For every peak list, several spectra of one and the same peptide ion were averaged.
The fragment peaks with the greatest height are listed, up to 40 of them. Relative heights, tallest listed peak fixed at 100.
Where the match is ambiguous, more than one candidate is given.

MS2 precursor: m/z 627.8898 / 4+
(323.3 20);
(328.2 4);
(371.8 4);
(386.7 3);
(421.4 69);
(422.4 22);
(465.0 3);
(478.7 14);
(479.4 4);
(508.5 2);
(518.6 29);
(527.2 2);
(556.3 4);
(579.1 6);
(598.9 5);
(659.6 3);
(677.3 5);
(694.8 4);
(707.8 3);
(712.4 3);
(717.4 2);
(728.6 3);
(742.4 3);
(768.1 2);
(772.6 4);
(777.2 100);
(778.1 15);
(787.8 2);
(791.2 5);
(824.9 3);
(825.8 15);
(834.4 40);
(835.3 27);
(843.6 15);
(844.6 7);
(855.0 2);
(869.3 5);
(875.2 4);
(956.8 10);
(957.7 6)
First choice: [iTRAQ8plex]-QILLALPSLVDISVPHGK[iTRAQ8plex]
Match probability: 99%
Calculated monoisotopic mass: 2507.5301 Da | Cleavages seen: 10 of 17 | From protein: Serine/threonine-protein phosphatase 5 (PAPP5, Q84XU2) | Residues: 258-275
Marked peaks:
(323.3 20) <y3^2>;
(328.2 4) <?>;
(371.8 4) <?>;
(386.7 3) <?>;
(421.4 69) <y5^2>;
(422.4 22) <?>;
(465.0 3) <?>;
(478.7 14) <?>;
(479.4 4) <?>;
(508.5 2) <y2>;
(518.6 29) <?>;
(527.2 2) <?>;
(556.3 4) <?>;
(579.1 6) <?>;
(598.9 5) <?>;
(659.6 3) <b3>;
(677.3 5) <?>;
(694.8 4) <?>;
(707.8 3) <?>;
(712.4 3) <?>;
(717.4 2) <?>;
(728.6 3) <y11^2>;
(742.4 3) <y4>;
(768.1 2) <?>;
(772.6 4) <b4>;
(777.2 100) <y12^2>;
(778.1 15) <?>;
(787.8 2) <?>;
(791.2 5) <b12^2>;
(824.9 3) <?>;
(825.8 15) <?>;
(834.4 40) <b13^2>;
(835.3 27) <?>;
(843.6 15) <b5>;
(844.6 7) <b5 M+1>;
(855.0 2) <?>;
(869.3 5) <y14^2>;
(875.2 4) <?>;
(956.8 10) <b6>;
(957.7 6) <b6 M+1>

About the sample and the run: Taxonomy: Arabidopsis thaliana. Fragmentation was done with CID. The fragment scans are low resolution (about ±0.5 m/z).